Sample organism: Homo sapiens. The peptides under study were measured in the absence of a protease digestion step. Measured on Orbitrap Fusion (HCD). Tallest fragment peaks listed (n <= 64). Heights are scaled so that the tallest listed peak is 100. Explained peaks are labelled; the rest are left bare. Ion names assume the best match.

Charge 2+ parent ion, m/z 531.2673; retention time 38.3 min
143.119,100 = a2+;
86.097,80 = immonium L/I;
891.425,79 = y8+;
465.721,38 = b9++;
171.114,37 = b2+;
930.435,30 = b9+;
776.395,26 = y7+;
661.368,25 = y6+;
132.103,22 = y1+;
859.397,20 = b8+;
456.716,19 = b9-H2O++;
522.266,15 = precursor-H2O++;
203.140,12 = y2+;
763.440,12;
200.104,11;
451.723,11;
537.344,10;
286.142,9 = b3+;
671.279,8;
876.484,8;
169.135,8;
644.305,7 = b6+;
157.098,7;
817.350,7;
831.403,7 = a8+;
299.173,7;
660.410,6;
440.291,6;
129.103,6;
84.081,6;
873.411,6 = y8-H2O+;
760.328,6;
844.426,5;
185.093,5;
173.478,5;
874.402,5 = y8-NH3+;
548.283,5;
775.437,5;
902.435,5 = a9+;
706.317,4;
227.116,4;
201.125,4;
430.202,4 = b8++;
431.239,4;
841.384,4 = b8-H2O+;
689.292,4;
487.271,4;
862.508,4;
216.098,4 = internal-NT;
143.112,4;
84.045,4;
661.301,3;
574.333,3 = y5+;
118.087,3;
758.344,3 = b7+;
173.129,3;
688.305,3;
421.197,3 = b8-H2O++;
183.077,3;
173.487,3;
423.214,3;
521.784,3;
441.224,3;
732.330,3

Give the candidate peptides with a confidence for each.
GLDDSRNTAL - 0.99

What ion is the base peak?
The peak at m/z 143.119 is assigned to a2+, which represents the first 2 residues (GL), charge 1+, minus CO.

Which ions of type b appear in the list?
b2, b3, b6, b7, b8 and b9.

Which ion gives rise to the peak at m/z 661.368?
The signal at m/z 661.368 corresponds to y6+, namely the last 6 residues (SRNTAL), charge 1+.